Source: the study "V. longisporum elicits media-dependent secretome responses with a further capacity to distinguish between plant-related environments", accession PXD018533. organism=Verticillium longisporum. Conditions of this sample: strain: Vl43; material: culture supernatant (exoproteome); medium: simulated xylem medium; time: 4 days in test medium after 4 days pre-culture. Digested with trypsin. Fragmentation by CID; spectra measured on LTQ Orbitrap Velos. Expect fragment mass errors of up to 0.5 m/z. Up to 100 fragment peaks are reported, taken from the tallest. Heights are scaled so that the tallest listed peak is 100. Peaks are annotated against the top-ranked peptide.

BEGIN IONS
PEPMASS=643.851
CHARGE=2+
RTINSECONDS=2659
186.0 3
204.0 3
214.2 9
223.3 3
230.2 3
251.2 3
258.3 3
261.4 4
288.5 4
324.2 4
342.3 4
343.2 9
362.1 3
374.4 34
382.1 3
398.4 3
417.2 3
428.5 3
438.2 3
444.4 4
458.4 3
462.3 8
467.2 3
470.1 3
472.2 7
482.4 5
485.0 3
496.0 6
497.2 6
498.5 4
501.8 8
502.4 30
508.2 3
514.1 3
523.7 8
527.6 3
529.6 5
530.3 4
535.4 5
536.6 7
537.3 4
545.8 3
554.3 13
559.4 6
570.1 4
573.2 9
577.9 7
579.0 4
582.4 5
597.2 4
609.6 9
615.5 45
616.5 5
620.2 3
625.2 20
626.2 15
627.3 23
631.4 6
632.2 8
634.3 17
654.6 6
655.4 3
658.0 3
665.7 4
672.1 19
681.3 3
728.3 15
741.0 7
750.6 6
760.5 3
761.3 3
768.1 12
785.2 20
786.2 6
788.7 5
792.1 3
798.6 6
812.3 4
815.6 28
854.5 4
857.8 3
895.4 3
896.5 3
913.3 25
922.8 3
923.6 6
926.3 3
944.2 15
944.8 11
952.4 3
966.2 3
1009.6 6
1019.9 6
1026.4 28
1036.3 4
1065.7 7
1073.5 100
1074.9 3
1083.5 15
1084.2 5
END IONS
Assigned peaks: 1073.5 -> y(10), 615.5 -> y(6), 374.4 -> y(4), 502.4 -> y(5), 815.6 -> y(8), 1026.4 -> b(9), 913.3 -> b(8), 785.2 -> b(7), 672.1 -> b(6), 1083.5 -> b(10), 728.3 -> y(7), 214.2 -> b(2), 343.2 -> b(3), 472.2 -> b(4), 786.2 -> b(7) M+1, 616.5 -> y(6) M+1, 895.4 -> b(8)-H2O, 204.0 -> y(2)
Suggested sequence: NVEESLLQLGGK, confident
Mods: none | Chemical formula: C55H95N15O20 | Calculated monoisotopic mass: 1285.6878 Da | Cleavages seen: 9 of 11 | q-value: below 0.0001 | Order not fixed by the main ion series: N1-V2, G11-K12